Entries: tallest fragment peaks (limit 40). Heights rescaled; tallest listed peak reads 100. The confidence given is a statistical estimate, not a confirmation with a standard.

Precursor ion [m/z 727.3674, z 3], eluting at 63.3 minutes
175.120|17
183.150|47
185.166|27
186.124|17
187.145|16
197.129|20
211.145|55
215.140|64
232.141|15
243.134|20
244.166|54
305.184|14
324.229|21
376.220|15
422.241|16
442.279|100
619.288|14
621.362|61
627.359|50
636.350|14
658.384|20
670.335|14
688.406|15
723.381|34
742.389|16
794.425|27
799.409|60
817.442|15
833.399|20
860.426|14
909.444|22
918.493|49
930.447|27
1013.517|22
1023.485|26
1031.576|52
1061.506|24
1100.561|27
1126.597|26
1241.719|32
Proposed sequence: IGYQHAYLDFSNLDVTVPK, probability 0.90
PTMs: none
Molecular formula: C101H150N24O30
Theoretical neutral mass: 2179.0950 Da
Precursor mass error: -6.7 ppm
Explained intensity: 12%
Bond coverage: 5 of 18
Measured neutral mass: 2179.080 Da
Order taken from the database: I1-A6, L8-D9, F10-L13, D14-V17, P18-K19
Ion assignments: y2 (244.166), y6 (658.384), b6 (670.335), b7 (833.399), b9 (1061.506), b15-NH3++ (860.426)

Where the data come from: Experimental condition: organism: Arabidopsis thaliana; strain: Columbia; material: submerged culture medium; genotype: wild type; medium: B5 liquid medium with 1% sucrose; extract: Lys-C/trypsin digest. Enzymatic digestion was performed using trypsin. Acquisition: HCD on Q Exactive.